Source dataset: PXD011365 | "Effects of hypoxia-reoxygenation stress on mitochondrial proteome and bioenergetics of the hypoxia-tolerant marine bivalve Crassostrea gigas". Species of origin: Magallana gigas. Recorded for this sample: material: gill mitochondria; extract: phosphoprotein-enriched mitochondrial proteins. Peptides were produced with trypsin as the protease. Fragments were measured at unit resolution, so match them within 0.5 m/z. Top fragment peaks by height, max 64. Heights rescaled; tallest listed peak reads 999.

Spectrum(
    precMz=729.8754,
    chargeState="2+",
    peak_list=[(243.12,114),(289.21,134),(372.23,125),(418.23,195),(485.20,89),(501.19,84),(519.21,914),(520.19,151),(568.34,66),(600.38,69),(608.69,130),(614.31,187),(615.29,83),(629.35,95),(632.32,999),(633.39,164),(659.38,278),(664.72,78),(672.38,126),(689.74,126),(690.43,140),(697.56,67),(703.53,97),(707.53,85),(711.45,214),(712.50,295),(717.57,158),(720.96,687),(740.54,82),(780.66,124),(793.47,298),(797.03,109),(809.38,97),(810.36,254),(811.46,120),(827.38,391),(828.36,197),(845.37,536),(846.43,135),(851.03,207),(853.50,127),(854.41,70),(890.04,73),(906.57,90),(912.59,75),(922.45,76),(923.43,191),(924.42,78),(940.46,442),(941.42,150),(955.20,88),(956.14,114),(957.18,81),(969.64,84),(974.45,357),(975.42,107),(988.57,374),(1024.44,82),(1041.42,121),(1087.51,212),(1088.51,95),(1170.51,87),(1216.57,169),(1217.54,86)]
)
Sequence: LEELENVLTENR
Match probability: 0.99
Modified residues: none
Chemical formula: C61H103N17O24
Theoretical neutral mass: 1457.7362 Da
Bonds covered: 8 of 11
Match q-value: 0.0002
Peak annotations: b2 243.12; y2 289.21; b3 372.23; y3 418.23; b4 485.20; y4-H2O 501.19; y4 519.21; y4 isotope 520.19; b5 614.31; y5 632.32; y5 isotope 633.39; precursor-H2O++ 720.96; b7-H2O 809.38; b7-NH3 810.36; b7-NH3 isotope 811.46; b7 827.38; y7 845.37; y7 isotope 846.43; a8 912.59; b8-H2O 922.45; b8-NH3 923.43; b8-NH3 isotope 924.42; b8 940.46; b8 isotope 941.42; y8 974.45; y8 isotope 975.42; b9-NH3 1024.44; b9 1041.42; y9 1087.51; y9 isotope 1088.51; b10 1170.51; y10 1216.57; y10 isotope 1217.54